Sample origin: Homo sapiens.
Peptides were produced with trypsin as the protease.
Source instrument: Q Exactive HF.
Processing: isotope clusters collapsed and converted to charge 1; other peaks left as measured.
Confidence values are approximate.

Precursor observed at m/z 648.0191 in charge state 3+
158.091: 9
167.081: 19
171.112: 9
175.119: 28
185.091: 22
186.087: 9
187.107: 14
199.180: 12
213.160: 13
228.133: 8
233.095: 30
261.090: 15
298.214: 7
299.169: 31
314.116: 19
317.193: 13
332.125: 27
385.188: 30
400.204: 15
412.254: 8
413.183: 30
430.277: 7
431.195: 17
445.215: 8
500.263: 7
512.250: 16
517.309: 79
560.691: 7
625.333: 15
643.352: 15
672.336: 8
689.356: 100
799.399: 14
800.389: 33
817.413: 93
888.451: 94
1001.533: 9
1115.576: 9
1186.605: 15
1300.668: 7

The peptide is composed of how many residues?
It contains 19 residues.

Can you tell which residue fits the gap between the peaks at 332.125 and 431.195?
A residue mass of 99.068, that of valine (V), matches the observed gap of 99.070.

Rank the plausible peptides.
EMAVVLLANLAQGDSLAAR - 0.99

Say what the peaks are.
y7 (689.356); y9 (888.451); y8 (817.413); y5 (517.309); y8-NH3 (800.389); internal-LAN (299.169); a2 (233.095); b4-H2O (413.183); y1 (175.119); b3 (332.125); b3-H2O (314.116); b4 (431.195); b5-H2O (512.250); b2 (261.090); y8-H2O 2+ (400.204); b6 (643.352); y12 (1186.605); b6-H2O (625.333); y8-H2O (799.399); y3 (317.193); internal-VL (213.160); y10 (1001.533); internal-AN (186.087); internal-AV (171.112); y1-NH3 (158.091); y11 (1115.576); internal-LLAN (412.254); internal-NL (228.133); y7-NH3 (672.336); internal-LLA (298.214); y4 (430.277)

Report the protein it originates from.
AT-rich interactive domain-containing protein 1A (ARID1A, O14497), residues 2165 to 2183.

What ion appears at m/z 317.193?
The peak at m/z 317.193 is y3: the last 3 residues (AAR), charge 1+.